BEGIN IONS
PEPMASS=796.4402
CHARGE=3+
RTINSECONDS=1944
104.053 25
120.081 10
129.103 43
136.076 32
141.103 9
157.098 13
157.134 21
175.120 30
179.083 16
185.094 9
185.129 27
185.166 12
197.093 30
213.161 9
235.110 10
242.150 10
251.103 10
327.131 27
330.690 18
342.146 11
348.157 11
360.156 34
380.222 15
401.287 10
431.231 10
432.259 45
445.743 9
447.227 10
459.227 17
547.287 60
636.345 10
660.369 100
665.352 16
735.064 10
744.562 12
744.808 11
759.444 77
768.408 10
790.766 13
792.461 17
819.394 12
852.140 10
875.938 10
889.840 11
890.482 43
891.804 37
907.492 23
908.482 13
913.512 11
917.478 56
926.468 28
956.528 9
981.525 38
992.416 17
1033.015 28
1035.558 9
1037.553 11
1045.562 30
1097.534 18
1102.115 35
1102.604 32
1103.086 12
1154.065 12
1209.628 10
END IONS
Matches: {"ALLQKPREEISSQDYLDLLR": "99%"}
Chemical formula: C105H175N29O34
Monoisotopic mass: 2386.2856 Da
Protein: Quinate 5-dehydrogenase (SAMN02745219_02477, A0A1M6J0P5)
Location: 272-291
Measured neutral mass: 2386.299 Da
Cleavage: one end was not made by the enzyme
Stretches of unproven order: A1-L2, P6-I10, Y15-D17
Peaks accounted for:
917.478: y15^2
890.482: y7-NH3
981.525: y16^2
1102.115: y18^2
136.076: imm. Y
1045.562: y17^2
175.120: y1
185.129: b2
907.492: y7
157.134: a2
792.461: y6
790.766: precursor-NH3^3
908.482: y15-H2O^2
401.287: y3
735.064: y18^3
1209.628: y10
445.743: y7-NH3^2
1035.558: y8

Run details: The sample under study is from Desulfofundulus sp. TPOSR. Recorded for this sample: strain: TPOSR (DSM 110707); genome: GCF_011393055.1; material: cells; treatment: lactate (20 mM) as electron donor; time: mid-exponential phase. Cleaved with trypsin. These are HCD spectra acquired on Orbitrap Exploris 480.